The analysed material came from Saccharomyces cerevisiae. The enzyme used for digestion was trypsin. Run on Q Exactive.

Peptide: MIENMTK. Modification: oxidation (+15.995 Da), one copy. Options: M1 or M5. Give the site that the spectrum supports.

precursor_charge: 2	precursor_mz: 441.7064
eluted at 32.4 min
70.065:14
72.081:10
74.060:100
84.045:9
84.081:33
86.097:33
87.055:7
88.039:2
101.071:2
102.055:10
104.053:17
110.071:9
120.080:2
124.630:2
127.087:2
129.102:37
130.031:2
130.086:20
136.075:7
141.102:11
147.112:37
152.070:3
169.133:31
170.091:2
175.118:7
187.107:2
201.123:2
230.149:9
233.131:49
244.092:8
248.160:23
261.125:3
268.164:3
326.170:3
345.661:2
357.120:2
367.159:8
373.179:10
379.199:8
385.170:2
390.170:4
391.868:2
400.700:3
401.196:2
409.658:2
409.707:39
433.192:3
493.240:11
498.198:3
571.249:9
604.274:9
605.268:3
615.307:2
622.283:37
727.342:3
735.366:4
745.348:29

Modification site M1, peptide M(ox)IENMTK. M1 accounts for y3 at 379.199, y4 at 493.240 and y5 at 622.283, which M5 cannot do.

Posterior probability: 0.99
Fragment ions: imm T = 74.060, imm E-H2O = 84.045, imm K-NH3 = 84.081, imm L/I = 86.097, imm N = 87.055, imm E = 102.055, imm M = 104.053, y1-H2O = 129.102, y1-NH3 = 130.086, y1 = 147.112, y2-H2O = 230.149, a2 = 233.131, y2 = 248.160, b2 = 261.125, b3-CH4SO = 326.170, y3 = 379.199, b3 = 390.170, precursor-CH4SO²⁺ = 409.707, precursor-NH3²⁺ = 433.192, y4 = 493.240, b5-CH4SO = 571.249, y5-H2O = 604.274, y5 = 622.283, y6 = 735.366